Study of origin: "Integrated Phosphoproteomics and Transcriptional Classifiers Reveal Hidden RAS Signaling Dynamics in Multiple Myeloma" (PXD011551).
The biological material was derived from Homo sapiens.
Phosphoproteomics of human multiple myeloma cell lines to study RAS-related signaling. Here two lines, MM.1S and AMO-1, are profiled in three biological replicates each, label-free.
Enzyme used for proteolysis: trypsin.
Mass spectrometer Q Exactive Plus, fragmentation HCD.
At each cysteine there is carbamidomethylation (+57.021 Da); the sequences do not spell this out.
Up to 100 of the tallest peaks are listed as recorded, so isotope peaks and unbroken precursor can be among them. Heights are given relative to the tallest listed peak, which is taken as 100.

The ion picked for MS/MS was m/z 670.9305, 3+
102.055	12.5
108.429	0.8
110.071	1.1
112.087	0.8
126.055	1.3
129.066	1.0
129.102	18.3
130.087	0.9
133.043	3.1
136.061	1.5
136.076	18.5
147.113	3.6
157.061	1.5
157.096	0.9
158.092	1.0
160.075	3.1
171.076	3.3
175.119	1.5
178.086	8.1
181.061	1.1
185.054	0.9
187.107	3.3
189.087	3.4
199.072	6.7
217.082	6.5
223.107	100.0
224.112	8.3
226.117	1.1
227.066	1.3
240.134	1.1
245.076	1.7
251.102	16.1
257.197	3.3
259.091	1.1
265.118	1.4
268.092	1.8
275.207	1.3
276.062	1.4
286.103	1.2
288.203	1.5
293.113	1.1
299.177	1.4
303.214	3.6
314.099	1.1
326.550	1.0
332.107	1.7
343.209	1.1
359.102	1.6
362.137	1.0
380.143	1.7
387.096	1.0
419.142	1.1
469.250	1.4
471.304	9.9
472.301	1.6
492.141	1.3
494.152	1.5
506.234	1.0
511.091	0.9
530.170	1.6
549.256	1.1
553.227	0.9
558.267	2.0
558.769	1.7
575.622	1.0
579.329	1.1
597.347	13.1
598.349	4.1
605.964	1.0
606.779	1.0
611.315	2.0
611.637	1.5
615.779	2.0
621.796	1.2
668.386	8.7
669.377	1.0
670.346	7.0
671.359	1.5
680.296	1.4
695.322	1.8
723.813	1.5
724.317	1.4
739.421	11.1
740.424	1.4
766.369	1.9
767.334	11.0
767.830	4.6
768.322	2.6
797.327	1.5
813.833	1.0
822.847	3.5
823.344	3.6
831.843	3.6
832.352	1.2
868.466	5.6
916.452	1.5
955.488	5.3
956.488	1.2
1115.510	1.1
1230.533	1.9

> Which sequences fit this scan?
SYESSEDCSEAAGS[+79.9663]PARK (high)

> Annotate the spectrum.
imm(E) 102.06 | imm(R-NH3) 112.09 | internal AG 129.07 | y1-H2O 129.10 | y1-NH3 130.09 | imm(C(cam)) 133.04 | imm(Y) 136.08 | y1 147.11 | internal ES-CO 189.09 | internal ES-H2O 199.07 | internal ES 217.08 | a2 223.11 | a2 M+1 224.11 | internal ED-H2O 227.07 | internal ED 245.08 | b2 251.10 | internal YE-CO 265.12 | internal DC 276.06 | internal YE 293.11 | y6-H3PO4(2+) 299.18 | y2 303.21 | internal SED-H2O 314.10 | internal SED 332.11 | b3-H2O 362.14 | b3 380.14 | internal SSED 419.14 | y4 471.30 | internal SEDC 492.14 | y11-H3PO4(2+) 558.27 | y11-H3PO4(2+) M+1 558.77 | y6-H3PO4 597.35 | y6-H3PO4 M+1 598.35 | y12-H3PO4(2+) 615.78 | y7-H3PO4 668.39 | y13-H3PO4(2+) 680.30 | y6 695.32 | y14-H3PO4(2+) 723.81 | y14-H3PO4(2+) M+1 724.32 | y8-H3PO4 739.42 | y8-H3PO4 M+1 740.42 | y7 766.37 | y15-H3PO4(2+) 767.33 | y15-H3PO4(2+) M+1 767.83 | y16-H3PO4(2+) 831.84 | y16-H3PO4(2+) M+1 832.35 | y9-H3PO4 868.47 | y10-H3PO4 955.49 | y10-H3PO4 M+1 956.49 | y11-H3PO4 1115.51 | y12-H3PO4 1230.53

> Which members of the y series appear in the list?
y1, y2, y4, y6 and y7.

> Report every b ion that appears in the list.
b2 and b3.

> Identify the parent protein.
RNA demethylase ALKBH5 (ALKBH5, Q6P6C2), residues 371 to 388.